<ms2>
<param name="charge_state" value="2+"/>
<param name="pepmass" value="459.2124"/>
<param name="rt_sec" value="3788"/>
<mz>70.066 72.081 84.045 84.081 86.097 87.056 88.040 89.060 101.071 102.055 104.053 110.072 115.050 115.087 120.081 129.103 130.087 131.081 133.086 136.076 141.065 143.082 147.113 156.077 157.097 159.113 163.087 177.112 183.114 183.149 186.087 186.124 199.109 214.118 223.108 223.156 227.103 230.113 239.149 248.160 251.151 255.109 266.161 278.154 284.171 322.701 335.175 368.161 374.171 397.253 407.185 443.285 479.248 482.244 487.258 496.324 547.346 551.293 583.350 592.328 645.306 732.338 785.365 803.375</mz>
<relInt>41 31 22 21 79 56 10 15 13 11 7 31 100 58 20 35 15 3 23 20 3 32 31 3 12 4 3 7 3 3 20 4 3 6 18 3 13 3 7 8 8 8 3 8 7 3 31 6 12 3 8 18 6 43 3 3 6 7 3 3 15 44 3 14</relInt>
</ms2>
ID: (carb)-AASYFGMK 99%
Formula: C41H60N10O12S
Mass error: -1.1 ppm
From protein: Sphingosine-1-phosphate lyase 1 (SGPL1, O95470)
Protein positions: 248-255
Species: Homo sapiens
Stretches of unproven order: none
Annotation: 147.11 y1 +K; 278.15 y2 +M; 335.18 y3 +G; 482.24 y4 +F; 645.31 y5 +Y; 732.34 y6 +S; 803.38 y7 +A; 115.05 b1 +(carb)-A; 186.09 b2 +A; 129.10 y1-H2O; 130.09 y1-NH3; 785.37 y7-H2O; 255.11 b3-H2O; 87.06 a1; 368.16 YFG internal; 84.08 K-NH3 immonium; 104.05 M immonium; 120.08 F immonium; 136.08 Y immonium

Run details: organism=Homo sapiens. Conditions of this sample: strain: U2OS; treatment: hydroxyurea; time: 24 h; extract: His10-SUMO-2 conjugate purification (denaturing). The enzyme used for digestion was trypsin. For these spectra the fragmentation method was HCD.